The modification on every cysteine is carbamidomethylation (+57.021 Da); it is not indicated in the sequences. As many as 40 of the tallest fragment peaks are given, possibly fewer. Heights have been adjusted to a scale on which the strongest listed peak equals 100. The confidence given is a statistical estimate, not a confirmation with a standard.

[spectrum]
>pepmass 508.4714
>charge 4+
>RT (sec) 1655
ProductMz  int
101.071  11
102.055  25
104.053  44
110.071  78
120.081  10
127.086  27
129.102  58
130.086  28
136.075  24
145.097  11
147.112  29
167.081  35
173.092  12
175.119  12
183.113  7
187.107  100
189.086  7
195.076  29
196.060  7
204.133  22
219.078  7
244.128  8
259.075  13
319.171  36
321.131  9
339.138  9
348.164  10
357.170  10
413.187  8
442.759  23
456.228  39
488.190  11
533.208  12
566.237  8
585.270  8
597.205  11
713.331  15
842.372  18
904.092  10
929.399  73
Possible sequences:
- EM[+15.9949]SNHLTAAMSEQEHGSR	fairly confident
Mass error: -0.8 ppm | Matched intensity: 51% | Bonds covered: 8 of 17 | Neutral mass: 2029.856 Da | Order not shown by the fragments: E1-A8, A9-M10, G16-S17
Marked peaks: 175.119 -> y1; 319.171 -> y3; 456.228 -> y4; 585.270 -> y5; 713.331 -> y6; 357.170 -> y6++; 842.372 -> y7; 929.399 -> y8; 566.237 -> y10++; 348.164 -> y6-H2O++; 259.075 -> b2-H2O; 597.205 -> b5-H2O; 102.055 -> a1; 145.097 -> internal TA-CO; 173.092 -> internal TA; 219.078 -> internal MS; 244.128 -> internal TAA; 321.131 -> internal SNH-H2O; 339.138 -> internal SNH; 101.071 -> immonium Q; 104.053 -> immonium M; 110.071 -> immonium H

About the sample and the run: Recorded for this sample: material: cell pellet. The protease used was trypsin. MS/MS acquired on Q Exactive.